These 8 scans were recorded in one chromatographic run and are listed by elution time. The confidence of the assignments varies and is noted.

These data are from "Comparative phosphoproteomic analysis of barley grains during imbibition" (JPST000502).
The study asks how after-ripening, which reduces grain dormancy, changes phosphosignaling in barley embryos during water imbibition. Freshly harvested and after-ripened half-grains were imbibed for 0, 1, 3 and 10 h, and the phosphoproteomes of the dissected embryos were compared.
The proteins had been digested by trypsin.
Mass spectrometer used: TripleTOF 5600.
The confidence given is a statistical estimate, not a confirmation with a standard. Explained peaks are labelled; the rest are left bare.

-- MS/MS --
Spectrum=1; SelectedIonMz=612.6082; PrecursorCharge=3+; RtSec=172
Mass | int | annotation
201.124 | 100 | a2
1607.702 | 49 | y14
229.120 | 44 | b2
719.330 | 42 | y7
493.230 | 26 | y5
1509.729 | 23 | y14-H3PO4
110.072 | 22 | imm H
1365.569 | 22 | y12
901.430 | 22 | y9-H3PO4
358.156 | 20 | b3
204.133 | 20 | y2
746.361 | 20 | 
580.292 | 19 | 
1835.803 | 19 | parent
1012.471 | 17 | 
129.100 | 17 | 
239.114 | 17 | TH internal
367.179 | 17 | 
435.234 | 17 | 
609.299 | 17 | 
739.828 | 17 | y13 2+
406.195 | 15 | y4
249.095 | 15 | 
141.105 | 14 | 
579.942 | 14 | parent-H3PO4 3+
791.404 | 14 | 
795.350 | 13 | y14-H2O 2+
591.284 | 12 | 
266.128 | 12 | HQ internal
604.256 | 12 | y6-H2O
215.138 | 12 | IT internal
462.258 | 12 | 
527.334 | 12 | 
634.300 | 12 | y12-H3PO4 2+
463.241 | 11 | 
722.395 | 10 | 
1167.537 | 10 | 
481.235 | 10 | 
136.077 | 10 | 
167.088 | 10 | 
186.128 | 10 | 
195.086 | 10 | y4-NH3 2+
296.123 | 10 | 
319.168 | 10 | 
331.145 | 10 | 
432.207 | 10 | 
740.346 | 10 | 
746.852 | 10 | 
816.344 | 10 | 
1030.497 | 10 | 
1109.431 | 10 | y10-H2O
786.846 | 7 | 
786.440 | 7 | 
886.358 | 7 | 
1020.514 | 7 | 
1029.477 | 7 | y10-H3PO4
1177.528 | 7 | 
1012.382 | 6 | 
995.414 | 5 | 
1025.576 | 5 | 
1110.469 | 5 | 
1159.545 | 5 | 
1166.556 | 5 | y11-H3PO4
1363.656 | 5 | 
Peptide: DIEITHQIS(+79.97)PESSDGK
Estimated confidence: 0.99
PTMs: phosphorylation on S9; Chemical formula: C73H119N20O33P; Neutral mass: 1834.803 Da; Order not shown by the fragments: D1-I2, T5-S9, P10-E11, S13-D14, G15-K16

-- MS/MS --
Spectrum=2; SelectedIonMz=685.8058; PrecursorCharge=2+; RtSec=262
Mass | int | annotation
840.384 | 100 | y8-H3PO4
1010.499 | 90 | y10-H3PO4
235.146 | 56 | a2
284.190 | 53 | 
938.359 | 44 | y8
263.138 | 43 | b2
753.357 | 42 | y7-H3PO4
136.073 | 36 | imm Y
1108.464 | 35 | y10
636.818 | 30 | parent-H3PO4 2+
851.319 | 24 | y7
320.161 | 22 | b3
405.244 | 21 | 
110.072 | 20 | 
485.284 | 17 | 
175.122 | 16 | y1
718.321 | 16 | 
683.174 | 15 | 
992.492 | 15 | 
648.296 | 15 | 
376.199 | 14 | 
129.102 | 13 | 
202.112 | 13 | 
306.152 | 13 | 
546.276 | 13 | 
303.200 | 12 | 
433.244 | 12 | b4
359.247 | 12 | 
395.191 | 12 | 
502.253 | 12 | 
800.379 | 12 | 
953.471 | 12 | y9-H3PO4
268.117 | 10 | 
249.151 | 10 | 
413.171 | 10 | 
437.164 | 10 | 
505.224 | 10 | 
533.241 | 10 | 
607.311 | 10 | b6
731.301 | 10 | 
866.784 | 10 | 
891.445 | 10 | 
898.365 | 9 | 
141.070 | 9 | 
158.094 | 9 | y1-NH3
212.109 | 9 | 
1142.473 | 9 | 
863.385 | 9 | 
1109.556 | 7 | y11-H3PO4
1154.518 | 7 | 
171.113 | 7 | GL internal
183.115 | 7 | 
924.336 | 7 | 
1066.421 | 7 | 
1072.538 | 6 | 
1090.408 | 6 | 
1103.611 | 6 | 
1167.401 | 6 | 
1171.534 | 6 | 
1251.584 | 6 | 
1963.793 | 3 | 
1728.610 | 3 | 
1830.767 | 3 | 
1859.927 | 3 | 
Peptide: YVGLSSTGS(+79.97)TYR
Estimated confidence: 0.45
Close rivals: YVGLSST(+79.97)GSTYR, probability 0.30; YVGLSSTGST(+79.97)YR, probability 0.15; YVGLSS(+79.97)TGSTYR, probability 0.10
Same sequence; the site is what is uncertain.
Neutral mass: 1369.597 Da

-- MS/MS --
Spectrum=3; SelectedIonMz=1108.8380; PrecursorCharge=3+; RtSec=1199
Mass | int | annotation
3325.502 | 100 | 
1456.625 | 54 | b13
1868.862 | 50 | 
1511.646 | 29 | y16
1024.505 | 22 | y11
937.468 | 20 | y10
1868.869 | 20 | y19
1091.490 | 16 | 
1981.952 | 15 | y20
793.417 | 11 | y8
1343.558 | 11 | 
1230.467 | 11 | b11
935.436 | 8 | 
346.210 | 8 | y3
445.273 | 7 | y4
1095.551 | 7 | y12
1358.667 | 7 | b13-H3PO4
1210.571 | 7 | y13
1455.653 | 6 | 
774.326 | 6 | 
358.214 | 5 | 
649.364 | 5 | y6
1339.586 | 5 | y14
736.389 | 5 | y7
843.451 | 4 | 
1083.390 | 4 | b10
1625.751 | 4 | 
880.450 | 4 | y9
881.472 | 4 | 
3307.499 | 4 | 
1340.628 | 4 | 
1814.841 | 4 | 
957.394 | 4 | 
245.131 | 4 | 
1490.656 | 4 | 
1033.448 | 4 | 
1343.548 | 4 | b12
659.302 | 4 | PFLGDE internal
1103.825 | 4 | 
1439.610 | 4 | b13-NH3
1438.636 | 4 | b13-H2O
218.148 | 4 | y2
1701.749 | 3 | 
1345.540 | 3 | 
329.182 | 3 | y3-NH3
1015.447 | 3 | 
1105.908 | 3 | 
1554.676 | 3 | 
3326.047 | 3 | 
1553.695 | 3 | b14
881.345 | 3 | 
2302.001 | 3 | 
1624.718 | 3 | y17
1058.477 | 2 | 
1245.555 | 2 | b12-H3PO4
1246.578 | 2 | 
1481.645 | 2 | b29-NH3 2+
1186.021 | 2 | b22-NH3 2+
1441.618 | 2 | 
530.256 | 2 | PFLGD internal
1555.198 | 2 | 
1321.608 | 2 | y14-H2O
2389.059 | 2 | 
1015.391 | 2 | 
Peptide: STGSNS(+79.97)PKDEFILPFLGDEDASGSGSGFVQAK
Estimated confidence: 0.65
Close rivals: STGS(+79.97)NSPKDEFILPFLGDEDASGSGSGFVQAK, probability 0.15; S(+79.97)TGSNSPKDEFILPFLGDEDASGSGSGFVQAK, probability 0.15; ST(+79.97)GSNSPKDEFILPFLGDEDASGSGSGFVQAK, probability 0.05
Same sequence; the site is what is uncertain.
Neutral mass: 3323.492 Da

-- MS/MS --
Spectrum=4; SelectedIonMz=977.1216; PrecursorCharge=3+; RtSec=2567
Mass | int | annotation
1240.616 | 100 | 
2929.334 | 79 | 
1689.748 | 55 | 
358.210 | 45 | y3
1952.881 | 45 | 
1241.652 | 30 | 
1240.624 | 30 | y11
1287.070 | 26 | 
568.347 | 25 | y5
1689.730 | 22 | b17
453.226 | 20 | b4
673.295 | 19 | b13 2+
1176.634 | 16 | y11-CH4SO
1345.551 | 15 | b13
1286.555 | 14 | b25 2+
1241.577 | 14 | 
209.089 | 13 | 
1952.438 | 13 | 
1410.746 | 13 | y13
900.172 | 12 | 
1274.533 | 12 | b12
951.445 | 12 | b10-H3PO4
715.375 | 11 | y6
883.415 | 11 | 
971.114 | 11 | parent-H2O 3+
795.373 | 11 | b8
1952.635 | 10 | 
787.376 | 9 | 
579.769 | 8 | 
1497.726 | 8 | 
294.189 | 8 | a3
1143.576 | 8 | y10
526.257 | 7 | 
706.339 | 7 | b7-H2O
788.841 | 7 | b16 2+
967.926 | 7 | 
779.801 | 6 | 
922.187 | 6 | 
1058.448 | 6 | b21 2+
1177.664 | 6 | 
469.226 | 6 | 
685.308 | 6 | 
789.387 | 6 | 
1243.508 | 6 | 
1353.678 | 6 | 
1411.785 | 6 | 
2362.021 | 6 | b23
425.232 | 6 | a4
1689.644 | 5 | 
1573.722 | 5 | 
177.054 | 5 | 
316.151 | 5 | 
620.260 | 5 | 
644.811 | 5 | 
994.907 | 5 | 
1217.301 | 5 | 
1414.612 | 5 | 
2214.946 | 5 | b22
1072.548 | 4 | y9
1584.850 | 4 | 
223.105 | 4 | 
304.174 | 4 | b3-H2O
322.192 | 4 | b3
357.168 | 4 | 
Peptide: HALMPSSASS(+79.97)PQASSGLPAEEVM(+15.99)PIPNK
Estimated confidence: 0.70
Close rivals: HALMPSSAS(+79.97)SPQASSGLPAEEVM(+15.99)PIPNK, probability 0.25
Same sequence; the site is what is uncertain.
Neutral mass: 2928.343 Da

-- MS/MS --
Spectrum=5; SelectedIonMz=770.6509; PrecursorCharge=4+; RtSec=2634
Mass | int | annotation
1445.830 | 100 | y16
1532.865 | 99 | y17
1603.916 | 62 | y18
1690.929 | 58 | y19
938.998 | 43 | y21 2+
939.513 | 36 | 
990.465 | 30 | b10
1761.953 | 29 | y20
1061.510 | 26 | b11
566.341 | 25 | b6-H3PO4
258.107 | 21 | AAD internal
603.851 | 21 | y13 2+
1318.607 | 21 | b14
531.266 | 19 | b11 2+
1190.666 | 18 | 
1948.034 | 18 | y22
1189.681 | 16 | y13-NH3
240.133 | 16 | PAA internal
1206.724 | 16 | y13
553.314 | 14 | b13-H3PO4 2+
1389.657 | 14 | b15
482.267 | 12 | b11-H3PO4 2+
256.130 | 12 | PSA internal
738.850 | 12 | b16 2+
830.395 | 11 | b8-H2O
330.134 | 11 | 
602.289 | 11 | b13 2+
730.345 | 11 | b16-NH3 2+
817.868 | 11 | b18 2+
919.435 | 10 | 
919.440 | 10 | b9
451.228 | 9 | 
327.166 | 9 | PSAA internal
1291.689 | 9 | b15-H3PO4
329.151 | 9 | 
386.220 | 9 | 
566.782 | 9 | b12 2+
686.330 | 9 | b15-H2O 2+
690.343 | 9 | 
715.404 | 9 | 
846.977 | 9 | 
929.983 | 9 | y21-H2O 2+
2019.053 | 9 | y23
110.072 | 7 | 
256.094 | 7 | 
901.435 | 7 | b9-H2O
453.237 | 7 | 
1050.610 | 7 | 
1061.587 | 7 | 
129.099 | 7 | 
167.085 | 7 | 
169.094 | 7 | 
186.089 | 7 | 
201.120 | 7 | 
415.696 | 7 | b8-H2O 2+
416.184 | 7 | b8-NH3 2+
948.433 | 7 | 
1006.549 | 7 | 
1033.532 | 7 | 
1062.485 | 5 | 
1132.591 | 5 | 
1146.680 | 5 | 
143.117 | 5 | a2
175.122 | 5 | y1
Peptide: LGLRGS(+79.97)PSAAAAADASASPAAPAAAAGGLGRPLR
Estimated confidence: 0.90
PTMs: phosphorylation on S6; Chemical formula: C127H216N43O44P; Neutral mass: 3078.574 Da; Order not shown by the fragments: L1-A9, P19-A21, P22-L33

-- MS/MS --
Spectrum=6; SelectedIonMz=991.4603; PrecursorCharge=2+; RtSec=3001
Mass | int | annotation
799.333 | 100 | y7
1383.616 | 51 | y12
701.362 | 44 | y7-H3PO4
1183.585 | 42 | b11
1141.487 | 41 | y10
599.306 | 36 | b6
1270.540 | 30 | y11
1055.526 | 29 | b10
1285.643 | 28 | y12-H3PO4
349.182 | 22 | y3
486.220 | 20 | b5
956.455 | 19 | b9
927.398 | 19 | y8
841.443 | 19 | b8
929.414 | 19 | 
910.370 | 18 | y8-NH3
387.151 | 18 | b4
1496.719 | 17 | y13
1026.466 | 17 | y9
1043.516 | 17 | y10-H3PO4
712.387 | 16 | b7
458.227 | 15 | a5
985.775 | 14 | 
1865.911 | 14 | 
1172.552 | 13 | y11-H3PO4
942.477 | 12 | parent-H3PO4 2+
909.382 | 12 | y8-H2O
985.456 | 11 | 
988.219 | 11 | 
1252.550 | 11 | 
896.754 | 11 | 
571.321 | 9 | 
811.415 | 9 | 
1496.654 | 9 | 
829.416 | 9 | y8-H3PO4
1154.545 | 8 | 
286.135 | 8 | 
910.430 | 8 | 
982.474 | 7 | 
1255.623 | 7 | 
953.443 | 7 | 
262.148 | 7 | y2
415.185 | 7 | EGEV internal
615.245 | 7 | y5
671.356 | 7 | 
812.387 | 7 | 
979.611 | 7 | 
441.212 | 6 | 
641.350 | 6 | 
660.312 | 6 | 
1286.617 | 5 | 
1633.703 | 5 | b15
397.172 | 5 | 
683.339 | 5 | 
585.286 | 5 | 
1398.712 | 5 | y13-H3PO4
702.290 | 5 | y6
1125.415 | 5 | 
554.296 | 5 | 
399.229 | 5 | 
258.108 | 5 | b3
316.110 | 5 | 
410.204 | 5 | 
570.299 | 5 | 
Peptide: AEGEVILEDVQPSS(+79.97)VSSR
Estimated confidence: 0.55
Close rivals: AEGEVILEDVQPS(+79.97)SVSSR, probability 0.30; AEGEVILEDVQPSSVS(+79.97)SR, probability 0.10
Same sequence; the site is what is uncertain.
Neutral mass: 1980.906 Da

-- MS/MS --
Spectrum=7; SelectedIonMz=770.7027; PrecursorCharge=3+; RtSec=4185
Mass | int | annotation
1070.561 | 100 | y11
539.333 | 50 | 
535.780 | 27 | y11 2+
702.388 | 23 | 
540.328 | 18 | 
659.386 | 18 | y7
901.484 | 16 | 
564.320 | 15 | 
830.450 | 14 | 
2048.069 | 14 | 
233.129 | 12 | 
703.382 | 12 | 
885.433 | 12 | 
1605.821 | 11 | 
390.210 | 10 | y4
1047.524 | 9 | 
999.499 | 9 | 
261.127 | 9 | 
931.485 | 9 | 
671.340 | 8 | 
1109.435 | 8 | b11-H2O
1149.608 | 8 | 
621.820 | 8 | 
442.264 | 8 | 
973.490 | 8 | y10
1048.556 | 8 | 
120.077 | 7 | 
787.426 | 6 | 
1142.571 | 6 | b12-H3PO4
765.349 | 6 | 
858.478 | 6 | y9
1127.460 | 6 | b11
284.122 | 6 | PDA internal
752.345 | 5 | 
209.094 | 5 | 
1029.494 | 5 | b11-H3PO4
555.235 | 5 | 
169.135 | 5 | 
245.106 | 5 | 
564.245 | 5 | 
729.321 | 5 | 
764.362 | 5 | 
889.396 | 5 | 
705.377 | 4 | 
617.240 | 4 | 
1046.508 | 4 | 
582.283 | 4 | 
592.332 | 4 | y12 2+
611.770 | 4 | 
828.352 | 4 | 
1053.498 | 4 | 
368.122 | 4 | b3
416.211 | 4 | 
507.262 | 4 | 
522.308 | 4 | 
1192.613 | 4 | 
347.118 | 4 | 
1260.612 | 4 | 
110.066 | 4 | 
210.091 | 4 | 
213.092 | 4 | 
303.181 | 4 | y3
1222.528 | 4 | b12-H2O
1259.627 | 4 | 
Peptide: S(+79.97)ISPSTSSVNSLPDAQGLVSGAR
Estimated confidence: 0.45
Close rivals: SIS(+79.97)PSTSSVNSLPDAQGLVSGAR, probability 0.40; anything else, probability 0.15
Same sequence; the site is what is uncertain.
Neutral mass: 2309.086 Da
Apparently also in the isolation window: M(+15.99)IPTKPM(+15.99)VVETFAQYPPLGR/3 at m/z 769.73, with b2 261.127, y5 539.333, y7 830.450, y8 901.484, y9 1048.556, y10 1149.608

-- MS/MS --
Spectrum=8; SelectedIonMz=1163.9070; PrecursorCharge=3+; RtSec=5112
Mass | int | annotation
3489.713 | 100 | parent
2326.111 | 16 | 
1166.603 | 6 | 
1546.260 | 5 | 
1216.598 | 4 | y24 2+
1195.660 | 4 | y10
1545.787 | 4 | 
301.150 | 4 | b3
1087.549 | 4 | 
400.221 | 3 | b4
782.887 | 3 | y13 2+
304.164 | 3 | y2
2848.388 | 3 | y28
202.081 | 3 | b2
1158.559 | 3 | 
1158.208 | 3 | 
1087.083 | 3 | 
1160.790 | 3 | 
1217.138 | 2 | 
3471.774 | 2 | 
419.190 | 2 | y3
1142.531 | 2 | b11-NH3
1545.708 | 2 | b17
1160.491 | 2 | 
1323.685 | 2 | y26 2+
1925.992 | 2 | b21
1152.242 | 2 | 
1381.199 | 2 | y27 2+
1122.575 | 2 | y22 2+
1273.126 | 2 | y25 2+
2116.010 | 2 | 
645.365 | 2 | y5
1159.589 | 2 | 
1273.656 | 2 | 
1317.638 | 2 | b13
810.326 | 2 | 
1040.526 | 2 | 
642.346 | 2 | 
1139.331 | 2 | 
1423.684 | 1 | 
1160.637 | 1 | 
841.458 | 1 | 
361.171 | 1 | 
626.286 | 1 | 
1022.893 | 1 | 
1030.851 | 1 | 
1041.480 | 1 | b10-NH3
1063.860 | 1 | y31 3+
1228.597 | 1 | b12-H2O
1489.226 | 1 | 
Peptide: SNVVNQSDTLTSAGGGGGPLLTST(+79.97)PKEPVLLDER
Estimated confidence: 0.45
Close rivals: SNVVNQSDTLTSAGGGGGPLLTS(+79.97)TPKEPVLLDER, probability 0.25; SNVVNQSDTLTSAGGGGGPLLT(+79.97)STPKEPVLLDER, probability 0.20
Same sequence; the site is what is uncertain.
Neutral mass: 3488.699 Da